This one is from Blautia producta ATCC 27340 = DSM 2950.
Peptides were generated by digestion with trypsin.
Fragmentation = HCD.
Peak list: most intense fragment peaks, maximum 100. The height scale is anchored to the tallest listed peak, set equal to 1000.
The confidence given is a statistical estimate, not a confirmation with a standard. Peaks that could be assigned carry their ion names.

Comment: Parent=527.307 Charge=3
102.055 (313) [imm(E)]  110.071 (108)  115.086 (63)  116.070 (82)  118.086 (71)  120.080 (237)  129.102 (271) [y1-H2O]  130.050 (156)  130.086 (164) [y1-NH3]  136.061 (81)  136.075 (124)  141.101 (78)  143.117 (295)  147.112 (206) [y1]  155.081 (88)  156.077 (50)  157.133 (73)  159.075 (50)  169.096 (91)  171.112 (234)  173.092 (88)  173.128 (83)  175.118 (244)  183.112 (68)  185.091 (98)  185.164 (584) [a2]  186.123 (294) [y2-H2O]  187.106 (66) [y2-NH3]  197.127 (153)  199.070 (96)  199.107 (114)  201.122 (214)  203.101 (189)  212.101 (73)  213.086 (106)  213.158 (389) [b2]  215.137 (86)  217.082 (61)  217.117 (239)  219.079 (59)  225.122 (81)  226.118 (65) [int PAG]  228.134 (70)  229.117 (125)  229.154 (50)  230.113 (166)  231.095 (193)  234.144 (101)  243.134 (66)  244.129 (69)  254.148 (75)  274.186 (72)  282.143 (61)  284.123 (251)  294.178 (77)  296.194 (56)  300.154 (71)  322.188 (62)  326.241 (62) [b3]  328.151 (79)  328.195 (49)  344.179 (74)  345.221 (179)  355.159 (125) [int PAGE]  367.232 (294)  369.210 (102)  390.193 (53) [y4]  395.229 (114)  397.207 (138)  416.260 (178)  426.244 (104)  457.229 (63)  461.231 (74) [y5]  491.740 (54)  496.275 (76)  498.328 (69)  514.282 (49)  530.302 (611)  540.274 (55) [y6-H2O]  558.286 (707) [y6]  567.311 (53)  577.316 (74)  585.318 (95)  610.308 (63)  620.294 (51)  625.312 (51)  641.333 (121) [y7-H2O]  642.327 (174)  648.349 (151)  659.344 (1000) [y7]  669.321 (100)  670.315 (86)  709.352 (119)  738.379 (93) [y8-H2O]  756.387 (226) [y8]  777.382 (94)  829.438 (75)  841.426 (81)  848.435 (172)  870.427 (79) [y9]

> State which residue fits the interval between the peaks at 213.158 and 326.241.
The observed gap, 113.083, agrees with the residue mass of leucine or isoleucine (L/I), 113.084.

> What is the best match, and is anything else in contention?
{"LVLVTAINPTPAGEGK": "99%"}
Likely also present: TELVAAM(ox)AEATELSK/3 at m/z 527.27, with b2 231.095, y2 234.144, b3 344.179, b5 514.282, y5 577.316, b6 585.318, y6 648.349, y8 848.435